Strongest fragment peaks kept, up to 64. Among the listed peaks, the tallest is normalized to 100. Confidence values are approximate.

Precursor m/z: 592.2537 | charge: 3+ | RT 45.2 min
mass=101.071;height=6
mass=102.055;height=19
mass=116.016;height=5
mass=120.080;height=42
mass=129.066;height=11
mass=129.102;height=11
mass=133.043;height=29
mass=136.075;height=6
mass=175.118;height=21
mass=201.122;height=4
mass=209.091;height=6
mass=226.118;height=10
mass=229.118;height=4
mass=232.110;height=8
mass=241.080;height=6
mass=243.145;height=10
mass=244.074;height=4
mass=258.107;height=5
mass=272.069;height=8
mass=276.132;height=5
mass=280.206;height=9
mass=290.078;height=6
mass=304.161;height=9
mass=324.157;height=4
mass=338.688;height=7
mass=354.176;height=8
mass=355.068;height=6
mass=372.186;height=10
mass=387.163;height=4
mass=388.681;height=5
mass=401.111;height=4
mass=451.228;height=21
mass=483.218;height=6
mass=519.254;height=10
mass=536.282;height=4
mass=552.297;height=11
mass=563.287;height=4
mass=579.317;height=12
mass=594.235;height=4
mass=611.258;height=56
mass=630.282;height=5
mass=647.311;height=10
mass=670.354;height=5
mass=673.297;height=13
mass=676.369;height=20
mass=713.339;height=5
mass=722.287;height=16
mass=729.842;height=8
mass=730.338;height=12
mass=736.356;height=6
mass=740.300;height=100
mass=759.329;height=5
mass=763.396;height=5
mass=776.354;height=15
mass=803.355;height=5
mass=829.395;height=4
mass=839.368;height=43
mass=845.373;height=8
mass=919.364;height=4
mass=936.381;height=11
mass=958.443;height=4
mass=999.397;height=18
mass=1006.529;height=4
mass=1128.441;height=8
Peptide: NKEFQEC[Carbamidomethyl]VEC[Carbamidomethyl]FER
Conf.: 99%
Theoretical neutral mass: 1773.7451 Da; Protein: Tetratricopeptide repeat protein 27 (TTC27, Q6P3X3); Residues: 540-552; Protein's organism: Homo sapiens; Precursor neutral mass: 1773.739 Da
Matched peaks: immonium Q 101.071, immonium E 102.055, immonium F 120.080, immonium C(cam) 133.043, y1+ 175.118, int VE-CO 201.122, y3++ 226.118, int VE 229.118, b2+ 243.145, int QE 258.107, int EC[Carbamidomethyl]-H2O 272.069, int FQ 276.132, int EC[Carbamidomethyl] 290.078, y2+ 304.161, b5++ 324.157, b3-H2O+ 354.176, b3+ 372.186, b6++ 388.681, y3+ 451.228, b4+ 519.254, y4-NH3+ 594.235, y4+ 611.258, b5-NH3+ 630.282, b5+ 647.311, y5-H2O+ 722.287, y5+ 740.300, b6-NH3+ 759.329, b6+ 776.354, y6+ 839.368, b7-NH3+ 919.364, b7+ 936.381, y7+ 999.397, y8+ 1128.441

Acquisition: In terms of species, the sample is from Homo sapiens. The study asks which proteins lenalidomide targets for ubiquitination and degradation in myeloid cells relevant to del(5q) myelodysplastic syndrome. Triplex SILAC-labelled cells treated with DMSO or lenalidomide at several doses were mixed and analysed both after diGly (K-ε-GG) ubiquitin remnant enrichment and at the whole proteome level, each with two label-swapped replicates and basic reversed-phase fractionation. Sample details: extract: whole proteome; method: triplex SILAC (light/medium/heavy), basic reversed-phase fractionation, Q Exactive; silac mix: light lenalidomide 1 uM, medium lenalidomide 10 uM, heavy DMSO; fraction: 13. Proteolysis: trypsin. The peptide ions were fragmented by HCD.